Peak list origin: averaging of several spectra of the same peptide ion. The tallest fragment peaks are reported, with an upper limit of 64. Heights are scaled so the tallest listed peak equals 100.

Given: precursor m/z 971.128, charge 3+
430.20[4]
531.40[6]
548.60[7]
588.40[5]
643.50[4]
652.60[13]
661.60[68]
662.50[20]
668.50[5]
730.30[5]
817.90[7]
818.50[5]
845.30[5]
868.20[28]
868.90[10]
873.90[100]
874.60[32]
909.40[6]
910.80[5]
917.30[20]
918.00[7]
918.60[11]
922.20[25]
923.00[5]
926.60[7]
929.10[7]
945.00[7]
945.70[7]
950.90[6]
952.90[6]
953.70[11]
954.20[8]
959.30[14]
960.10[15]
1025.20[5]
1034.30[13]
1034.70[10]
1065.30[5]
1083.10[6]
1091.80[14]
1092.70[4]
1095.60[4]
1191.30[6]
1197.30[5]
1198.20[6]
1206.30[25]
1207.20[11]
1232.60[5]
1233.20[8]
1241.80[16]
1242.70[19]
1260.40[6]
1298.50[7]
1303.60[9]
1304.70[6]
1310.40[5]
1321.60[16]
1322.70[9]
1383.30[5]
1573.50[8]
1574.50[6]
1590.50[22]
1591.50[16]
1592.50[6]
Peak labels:
873.90: y24^3
661.60: y12^2
1206.30: y22^2
1590.50: b14
1321.60: y12
1591.50: b14 isotope
1241.80: y23^2 or b22^2
959.30: b8
1091.80: y20^2
1034.30: y19^2
1322.70: y12 isotope
1303.60: y12-18
1573.50: b14-17
926.60: y17^2
1260.40: b11
531.40: y5
1574.50: b14-17 isotope
909.40: y8
730.30: b6
845.30: b7
1383.30: b25^2
668.50: y6
1095.60: y10
Likeliest peptide: YEHANDDNTSLQSDPEGEKIHTGLLK (confidence 0.99)
Modified residues: none

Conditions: Organism of origin: Rattus norvegicus. MS2 fragmentation method: CID. Low-resolution MS/MS; allow 0.5 m/z on fragment masses.